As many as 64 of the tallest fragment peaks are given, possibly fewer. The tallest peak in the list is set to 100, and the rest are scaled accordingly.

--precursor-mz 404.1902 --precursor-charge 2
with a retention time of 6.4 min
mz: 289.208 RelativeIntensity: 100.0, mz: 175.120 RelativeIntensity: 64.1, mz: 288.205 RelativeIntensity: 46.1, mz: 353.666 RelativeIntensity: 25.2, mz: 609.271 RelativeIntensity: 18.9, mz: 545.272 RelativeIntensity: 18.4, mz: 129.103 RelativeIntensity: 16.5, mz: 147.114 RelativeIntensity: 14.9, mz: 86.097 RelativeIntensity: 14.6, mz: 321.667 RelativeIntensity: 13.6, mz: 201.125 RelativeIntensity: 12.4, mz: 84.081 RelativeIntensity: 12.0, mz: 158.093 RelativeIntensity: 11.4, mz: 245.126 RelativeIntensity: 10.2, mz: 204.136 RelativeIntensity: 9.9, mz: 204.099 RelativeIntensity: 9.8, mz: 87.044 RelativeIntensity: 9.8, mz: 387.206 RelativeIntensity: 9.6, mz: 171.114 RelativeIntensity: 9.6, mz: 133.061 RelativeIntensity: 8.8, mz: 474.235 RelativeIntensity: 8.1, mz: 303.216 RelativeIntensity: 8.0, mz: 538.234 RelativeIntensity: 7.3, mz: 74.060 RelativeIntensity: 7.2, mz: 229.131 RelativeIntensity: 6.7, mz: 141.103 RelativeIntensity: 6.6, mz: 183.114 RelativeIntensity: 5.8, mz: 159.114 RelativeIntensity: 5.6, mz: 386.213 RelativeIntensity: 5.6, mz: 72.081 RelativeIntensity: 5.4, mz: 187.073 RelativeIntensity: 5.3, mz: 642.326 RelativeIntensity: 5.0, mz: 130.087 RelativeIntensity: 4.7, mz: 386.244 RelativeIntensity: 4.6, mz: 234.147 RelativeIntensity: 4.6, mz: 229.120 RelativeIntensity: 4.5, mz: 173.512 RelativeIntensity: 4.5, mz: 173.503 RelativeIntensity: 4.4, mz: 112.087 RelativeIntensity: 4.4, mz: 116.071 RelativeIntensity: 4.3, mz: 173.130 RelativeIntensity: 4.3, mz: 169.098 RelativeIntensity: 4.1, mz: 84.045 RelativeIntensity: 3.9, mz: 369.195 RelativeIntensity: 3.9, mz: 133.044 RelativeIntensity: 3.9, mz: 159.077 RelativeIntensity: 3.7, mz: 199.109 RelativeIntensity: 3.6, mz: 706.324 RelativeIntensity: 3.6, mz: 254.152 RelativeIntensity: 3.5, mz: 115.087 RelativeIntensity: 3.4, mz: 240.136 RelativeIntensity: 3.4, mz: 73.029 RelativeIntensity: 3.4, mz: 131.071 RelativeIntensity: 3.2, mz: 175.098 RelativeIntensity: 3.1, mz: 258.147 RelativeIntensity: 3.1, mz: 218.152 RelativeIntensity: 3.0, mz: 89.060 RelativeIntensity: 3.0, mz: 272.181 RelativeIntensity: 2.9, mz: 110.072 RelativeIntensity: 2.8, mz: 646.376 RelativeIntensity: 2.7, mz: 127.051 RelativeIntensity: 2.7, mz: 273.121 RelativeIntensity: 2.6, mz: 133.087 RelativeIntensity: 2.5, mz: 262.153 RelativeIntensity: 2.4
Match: TPAEM[Oxidation]SR (prob. 99%)
Modifications: oxidation on M5 | Elemental formula: C31H54N10O13S | Error: +8.2 ppm | Backbone bonds with an ion: 5 of 6 | Source protein: Fatty acid synthase subunit alpha (FAS2, P19097) | Position in protein: 1361-1367 | Neutral mass: 806.366 Da
Assignments: 175.120: y1 | 353.666: y6++ | 609.271: y5 | 545.272: y5-CH4SO | 321.667: y6-CH4SO++ | 158.093: y1-NH3 | 245.126: y2-NH3 | 171.114: a2 | 474.235: y4-CH4SO | 538.234: y4 | 74.060: a1 | 642.326: y6-CH4SO | 112.087: Imm-R-NH3 | 84.045: Imm-E-H2O | 199.109: b2 | 706.324: y6 | 262.153: y2

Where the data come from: Sample origin: Saccharomyces cerevisiae. Proteins were cut into peptides with trypsin. Ion dissociation was performed by HCD.